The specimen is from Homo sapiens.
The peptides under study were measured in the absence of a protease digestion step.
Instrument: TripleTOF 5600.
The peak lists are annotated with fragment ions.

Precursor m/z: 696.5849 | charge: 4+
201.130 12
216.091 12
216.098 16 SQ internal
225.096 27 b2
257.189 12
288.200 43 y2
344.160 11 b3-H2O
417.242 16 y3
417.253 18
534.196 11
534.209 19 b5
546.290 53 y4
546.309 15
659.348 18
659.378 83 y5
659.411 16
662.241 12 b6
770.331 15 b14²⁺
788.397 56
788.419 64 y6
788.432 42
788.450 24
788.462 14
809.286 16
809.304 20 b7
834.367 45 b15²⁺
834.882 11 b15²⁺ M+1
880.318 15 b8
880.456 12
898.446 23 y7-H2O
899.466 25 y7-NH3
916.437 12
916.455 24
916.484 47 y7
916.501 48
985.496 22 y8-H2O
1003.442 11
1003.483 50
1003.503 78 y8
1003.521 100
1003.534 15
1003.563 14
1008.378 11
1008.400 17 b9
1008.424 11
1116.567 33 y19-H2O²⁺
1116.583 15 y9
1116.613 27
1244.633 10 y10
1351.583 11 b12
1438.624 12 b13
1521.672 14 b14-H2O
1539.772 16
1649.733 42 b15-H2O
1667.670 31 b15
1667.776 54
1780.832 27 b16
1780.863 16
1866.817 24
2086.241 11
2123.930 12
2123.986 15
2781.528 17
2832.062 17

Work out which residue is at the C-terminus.
R = arginine.

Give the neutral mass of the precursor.
Applying (m/z − 1.00728) × 4 yields 2782.310 Da.

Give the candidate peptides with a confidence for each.
SHHGDQM[+15.9949]AQKSQSTQISQELEELR, probability 99%

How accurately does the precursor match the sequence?
The calculated m/z comes out at 696.5808, for an error of +5.9 ppm.

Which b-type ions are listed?
b2, b5, b6, b7, b8, b9, b12, b13, b14, b15 and b16.

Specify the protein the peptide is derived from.
Low affinity immunoglobulin epsilon Fc receptor (FCER2, P06734), residues 73 to 96.

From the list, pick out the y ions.
y2, y3, y4, y5, y6, y7, y8, y9 and y10.